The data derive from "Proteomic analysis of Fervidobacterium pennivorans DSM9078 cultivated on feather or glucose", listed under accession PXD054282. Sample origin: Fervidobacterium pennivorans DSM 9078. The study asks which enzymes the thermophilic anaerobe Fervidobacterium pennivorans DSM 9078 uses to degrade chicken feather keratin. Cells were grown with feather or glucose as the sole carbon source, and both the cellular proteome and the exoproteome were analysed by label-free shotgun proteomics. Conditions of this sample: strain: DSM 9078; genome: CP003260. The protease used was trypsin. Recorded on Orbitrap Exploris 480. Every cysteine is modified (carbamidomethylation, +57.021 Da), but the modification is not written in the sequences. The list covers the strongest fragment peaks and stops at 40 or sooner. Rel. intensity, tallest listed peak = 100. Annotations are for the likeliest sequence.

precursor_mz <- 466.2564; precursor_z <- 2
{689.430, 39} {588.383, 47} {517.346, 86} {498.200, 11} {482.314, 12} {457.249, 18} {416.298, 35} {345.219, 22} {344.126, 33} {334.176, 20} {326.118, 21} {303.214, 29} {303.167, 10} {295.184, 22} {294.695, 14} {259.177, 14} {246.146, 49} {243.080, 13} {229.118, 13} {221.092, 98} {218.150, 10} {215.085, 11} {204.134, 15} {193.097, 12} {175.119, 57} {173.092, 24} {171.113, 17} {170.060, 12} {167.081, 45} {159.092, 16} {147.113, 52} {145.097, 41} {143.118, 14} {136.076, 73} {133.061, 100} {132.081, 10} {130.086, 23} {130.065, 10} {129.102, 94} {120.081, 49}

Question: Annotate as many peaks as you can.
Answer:
y1: 175.119
y2: 303.214
y3: 416.298
y4: 517.346
y4^2: 259.177
y5: 588.383
y5^2: 294.695
y6: 689.430
y6^2: 345.219
b2: 243.080
b3: 344.126
b3-H2O: 326.118
b5-H2O: 498.200
a2: 215.085
precursor-H2O^2: 457.249

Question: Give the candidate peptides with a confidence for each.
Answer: (-17.03)-QMTATIKR
Probability: 99%

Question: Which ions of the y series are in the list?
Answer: y1, y2, y3, y4, y5 and y6.